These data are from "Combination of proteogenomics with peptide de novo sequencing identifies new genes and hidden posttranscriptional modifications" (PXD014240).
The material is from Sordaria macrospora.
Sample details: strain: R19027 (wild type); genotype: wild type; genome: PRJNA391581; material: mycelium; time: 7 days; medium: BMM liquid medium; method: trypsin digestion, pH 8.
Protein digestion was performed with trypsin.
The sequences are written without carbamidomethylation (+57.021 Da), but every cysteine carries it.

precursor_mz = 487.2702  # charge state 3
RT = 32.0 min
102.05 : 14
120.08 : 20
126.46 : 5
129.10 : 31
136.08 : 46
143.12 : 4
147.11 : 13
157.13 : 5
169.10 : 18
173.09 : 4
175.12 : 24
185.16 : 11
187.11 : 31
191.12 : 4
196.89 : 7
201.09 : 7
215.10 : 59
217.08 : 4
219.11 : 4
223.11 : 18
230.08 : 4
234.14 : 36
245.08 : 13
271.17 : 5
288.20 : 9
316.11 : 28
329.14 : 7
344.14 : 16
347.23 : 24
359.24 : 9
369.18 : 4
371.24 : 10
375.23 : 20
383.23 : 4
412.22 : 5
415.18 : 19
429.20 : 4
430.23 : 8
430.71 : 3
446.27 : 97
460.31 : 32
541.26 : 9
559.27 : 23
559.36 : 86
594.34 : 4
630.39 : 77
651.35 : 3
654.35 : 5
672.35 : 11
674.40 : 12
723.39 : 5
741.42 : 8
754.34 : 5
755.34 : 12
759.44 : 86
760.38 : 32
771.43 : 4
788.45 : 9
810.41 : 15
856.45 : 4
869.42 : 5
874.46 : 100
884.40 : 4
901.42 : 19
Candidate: KATEELNDVIISK
Estimated confidence: 99%
Modifications: none | Molecular formula: C63H110N16O23 | Calculated monoisotopic mass: 1458.7930 Da | Bond coverage: 9 of 12 | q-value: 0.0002 | Protein match: Antigenic cell wall galactomannoprotein (SMACR_01077, A0A8S8ZJI1) | Taxon: Sordaria macrospora
Fragment assignments: E immonium (102.05), y1-H2O (129.10), y1 (147.11), y2 (234.14), y3 (347.23), b4-H2O (412.22), b4 (430.23), y4 (460.31), b5-H2O (541.26), b5 (559.27), b6-H2O (654.35), b6 (672.35), y6 (674.40), y7-NH3 (771.43), y7 (788.45), b8-NH3 (884.40), b8 (901.42)